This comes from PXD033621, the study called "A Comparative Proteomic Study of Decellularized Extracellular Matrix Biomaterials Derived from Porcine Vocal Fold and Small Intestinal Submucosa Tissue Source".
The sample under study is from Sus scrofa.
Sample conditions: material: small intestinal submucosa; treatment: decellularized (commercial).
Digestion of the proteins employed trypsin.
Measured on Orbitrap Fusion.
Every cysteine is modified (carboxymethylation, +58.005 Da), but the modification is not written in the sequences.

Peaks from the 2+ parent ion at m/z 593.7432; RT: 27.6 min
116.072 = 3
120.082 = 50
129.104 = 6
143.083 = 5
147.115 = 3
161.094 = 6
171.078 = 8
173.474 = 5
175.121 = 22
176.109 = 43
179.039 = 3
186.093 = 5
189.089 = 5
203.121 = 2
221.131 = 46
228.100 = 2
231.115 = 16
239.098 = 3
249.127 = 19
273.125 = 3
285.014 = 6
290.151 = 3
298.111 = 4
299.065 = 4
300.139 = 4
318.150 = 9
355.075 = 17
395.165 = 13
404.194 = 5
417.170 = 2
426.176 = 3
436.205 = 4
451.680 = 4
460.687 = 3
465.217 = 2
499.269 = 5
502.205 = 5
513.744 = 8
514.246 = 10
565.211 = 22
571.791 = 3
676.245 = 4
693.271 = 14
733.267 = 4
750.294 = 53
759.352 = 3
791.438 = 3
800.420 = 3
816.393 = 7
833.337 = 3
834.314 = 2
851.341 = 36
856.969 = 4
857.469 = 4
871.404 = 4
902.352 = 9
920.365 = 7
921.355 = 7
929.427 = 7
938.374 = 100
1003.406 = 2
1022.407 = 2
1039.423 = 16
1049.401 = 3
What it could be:
* FTSTGQCNDR, 99%
Mods: only the fixed ones; Theoretical neutral mass: 1185.4721 Da; Intensity explained: 68%; Bonds covered: 9 of 9; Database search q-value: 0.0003; Precursor neutral mass: 1185.472 Da
Annotated peaks: y8 938.374, y6 750.294, F immonium 120.082, a2 221.131, y7 851.341, y4 565.211, y1 175.121, b2 249.127, y9 1039.423, b2-H2O 231.115, y5 693.271, b3-H2O 318.150, int TS-H2O 171.078, y8-H2O 920.365, y8-NH3 921.355, int TS-CO 161.094, int TS 189.089, y3 404.194, y6-NH3 733.267, y5-NH3 676.245, y7++ 426.176, y8-H2O++ 460.687, y2 290.151, y7-H2O 833.337, y2-NH3 273.125, y7-NH3 834.314, y7-H2O++ 417.170